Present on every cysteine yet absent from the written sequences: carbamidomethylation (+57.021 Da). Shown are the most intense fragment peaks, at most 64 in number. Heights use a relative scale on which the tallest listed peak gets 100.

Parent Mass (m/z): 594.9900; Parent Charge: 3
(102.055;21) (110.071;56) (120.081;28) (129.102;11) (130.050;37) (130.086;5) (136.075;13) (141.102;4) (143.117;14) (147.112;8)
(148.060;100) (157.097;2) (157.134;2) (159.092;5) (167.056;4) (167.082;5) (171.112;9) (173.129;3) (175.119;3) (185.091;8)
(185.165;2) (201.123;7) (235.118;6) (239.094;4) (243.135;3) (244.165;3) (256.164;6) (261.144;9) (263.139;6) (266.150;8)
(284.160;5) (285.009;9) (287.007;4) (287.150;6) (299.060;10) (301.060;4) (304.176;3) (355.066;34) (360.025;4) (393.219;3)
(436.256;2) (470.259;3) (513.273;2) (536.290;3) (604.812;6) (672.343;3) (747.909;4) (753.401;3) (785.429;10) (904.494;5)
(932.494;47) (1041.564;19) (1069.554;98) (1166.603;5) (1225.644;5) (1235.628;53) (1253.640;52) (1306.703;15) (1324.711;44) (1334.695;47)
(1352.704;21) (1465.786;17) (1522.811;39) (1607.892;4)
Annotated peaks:
102.055  imm(E)
110.071  imm(H)
120.081  imm(F)
130.050  y1-H2O
143.117  int LG-CO
148.060  y1
157.097  int PS-CO
167.082  int PS-H2O
171.112  int LG
185.091  int PS
235.118  int HP
243.135  y2-H2O
261.144  y2
266.150  int PSV-H2O
284.160  int PSV
287.150  b2-NH3
304.176  b2
393.219  b7++
672.343  b6
753.401  b14-NH3++
785.429  b7
904.494  a8
932.494  b8
1041.564  a9
1069.554  b9
1166.603  b10
1225.644  a11
1235.628  b11-H2O
1253.640  b11
1324.711  a12
1334.695  b12-H2O
1352.704  b12
1465.786  b13
1522.811  b14
Top candidate: FRAPEALFHPSVLGLE
Probability correct: 0.80
Other candidates: FRAPEALFHPSVIGLE - 0.15
Measured neutral mass: 1781.948 Da

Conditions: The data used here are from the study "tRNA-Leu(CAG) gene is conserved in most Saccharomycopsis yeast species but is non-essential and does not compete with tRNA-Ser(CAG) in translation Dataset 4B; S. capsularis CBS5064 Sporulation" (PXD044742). The sample derives from Saccharomycopsis capsularis. Cells scraped from sporulation plates; PreOmics iST lysis, reduction, alkylation, LysC/trypsin digestion, with or without iST fractionation; C18 nanoLC (60 or 180 min) on Q Exactive, data-dependent top-12 HCD. Experimental condition: strain: CBS 5064; material: cells; treatment: sporulation conditions; medium: YM agar; time: 24 days at 25 °C. Peptides were generated by digestion with trypsin. Source instrument: Q Exactive. Charge deconvolution was applied to those fragments whose charge was readable.